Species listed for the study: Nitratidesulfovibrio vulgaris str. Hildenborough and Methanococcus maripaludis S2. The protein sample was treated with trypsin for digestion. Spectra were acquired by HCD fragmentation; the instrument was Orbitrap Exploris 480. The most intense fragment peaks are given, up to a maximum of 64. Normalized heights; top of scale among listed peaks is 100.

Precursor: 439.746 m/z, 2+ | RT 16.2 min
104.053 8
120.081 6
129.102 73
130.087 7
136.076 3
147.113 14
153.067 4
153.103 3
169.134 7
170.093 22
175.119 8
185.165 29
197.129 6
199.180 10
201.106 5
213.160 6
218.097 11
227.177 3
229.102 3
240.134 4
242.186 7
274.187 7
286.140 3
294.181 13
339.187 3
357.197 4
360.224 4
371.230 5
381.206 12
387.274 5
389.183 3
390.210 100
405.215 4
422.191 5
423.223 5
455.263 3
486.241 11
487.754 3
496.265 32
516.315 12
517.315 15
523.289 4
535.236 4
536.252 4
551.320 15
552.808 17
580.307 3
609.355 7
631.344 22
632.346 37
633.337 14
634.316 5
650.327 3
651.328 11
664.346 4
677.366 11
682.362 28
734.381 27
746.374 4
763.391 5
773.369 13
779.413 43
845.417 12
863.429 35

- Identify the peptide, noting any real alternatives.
    VPMKEFK [99%]

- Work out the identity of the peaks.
  104.053 [M immonium]; 120.081 [F immonium]; 129.102 [y1-H2O]; 130.087 [y1-NH3]; 147.113 [y1]; 169.134 [a2]; 197.129 [b2]; 294.181 [y2]; 357.197 [internal PMK]; 381.206 [y6-H2O(2+)]; 389.183 [internal MKE]; 390.210 [y6(2+)]; 405.215 [y3-H2O]; 423.223 [y3]; 486.241 [internal PMKE]; 536.252 [internal MKEF]; 551.320 [y4]; 664.346 [y5-H2O]; 682.362 [y5]; 779.413 [y6]

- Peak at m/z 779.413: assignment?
  What appears at m/z 779.413 is y6, namely the last 6 residues (PMKEFK), charge 1+.

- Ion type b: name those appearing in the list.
  b2.